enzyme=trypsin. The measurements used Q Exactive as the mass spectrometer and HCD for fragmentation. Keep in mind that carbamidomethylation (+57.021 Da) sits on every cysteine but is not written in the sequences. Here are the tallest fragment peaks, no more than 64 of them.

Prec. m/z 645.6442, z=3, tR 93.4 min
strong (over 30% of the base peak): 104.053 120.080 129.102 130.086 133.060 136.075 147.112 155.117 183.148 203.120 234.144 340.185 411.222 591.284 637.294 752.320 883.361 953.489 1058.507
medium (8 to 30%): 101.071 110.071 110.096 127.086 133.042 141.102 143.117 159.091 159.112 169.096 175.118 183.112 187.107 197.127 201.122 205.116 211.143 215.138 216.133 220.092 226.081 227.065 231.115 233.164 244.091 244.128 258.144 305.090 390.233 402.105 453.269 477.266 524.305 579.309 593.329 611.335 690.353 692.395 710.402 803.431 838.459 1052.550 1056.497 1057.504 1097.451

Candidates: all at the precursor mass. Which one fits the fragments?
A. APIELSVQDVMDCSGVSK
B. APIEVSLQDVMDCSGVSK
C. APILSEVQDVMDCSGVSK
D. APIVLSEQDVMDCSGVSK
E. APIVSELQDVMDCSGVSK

Option A. Series b and y, matched ions: 16 for A, 14 for B, 14 for C, 13 for D and 13 for E.

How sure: 0.99
Fragment ions: 101.071 is Q immonium | 104.053 is M immonium | 129.102 is y(1)-H2O | 130.086 is y(1)-NH3 | 133.042 is C(cam) immonium | 141.102 is a(2) | 147.112 is y(1) | 169.096 is b(2) | 183.112 is int LS-H2O | 183.148 is int PI-CO | 187.107 is y(4)-NH3++ | 201.122 is int LS | 203.120 is int VM-CO | 211.143 is int PI | 216.133 is y(2)-H2O | 231.115 is int VM | 234.144 is y(2) | 244.091 is int QD | 244.128 is int SGV | 305.090 is int CSG | 340.185 is int PIE | 390.233 is y(4) | 411.222 is b(4) | 453.269 is int PIEL | 477.266 is y(5) | 524.305 is b(5) | 593.329 is b(6)-H2O | 611.335 is b(6) | 637.294 is y(6) | 692.395 is b(7)-H2O | 710.402 is b(7) | 752.320 is y(7) | 838.459 is b(8) | 883.361 is y(8) | 953.489 is b(9) | 1052.550 is b(10) | 1097.451 is y(10)